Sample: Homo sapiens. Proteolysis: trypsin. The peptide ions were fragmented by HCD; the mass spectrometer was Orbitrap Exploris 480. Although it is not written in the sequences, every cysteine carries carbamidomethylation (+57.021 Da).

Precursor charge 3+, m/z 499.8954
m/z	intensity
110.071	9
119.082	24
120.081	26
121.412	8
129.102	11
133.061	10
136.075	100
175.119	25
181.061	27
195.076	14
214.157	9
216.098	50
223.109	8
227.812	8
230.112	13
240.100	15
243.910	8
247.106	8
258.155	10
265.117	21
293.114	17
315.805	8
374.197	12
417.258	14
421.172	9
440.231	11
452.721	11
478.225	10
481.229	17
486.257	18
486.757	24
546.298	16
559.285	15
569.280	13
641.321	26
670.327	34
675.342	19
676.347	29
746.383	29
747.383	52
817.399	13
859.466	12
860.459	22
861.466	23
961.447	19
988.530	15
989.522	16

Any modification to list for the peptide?
No modification to report.

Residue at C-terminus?
Arginine, symbol R.

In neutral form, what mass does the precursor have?
Computed: 1496.664 Da. Method: (m/z − 1.00728) × 3.

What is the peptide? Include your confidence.
TQGSYGSFTEQHR [0.99]

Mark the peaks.
immonium H at 110.071, immonium F at 120.081, immonium Y at 136.075, y1 at 175.119, b2 at 230.112, y3 at 440.231, y7²⁺ at 452.721, y8²⁺ at 481.229, y4 at 569.280, y5 at 670.327, y6 at 817.399, y8 at 961.447

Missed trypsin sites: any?
No site was missed.

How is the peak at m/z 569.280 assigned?
m/z 569.280 corresponds to y4, i.e. the last 4 residues (EQHR), charge 1+.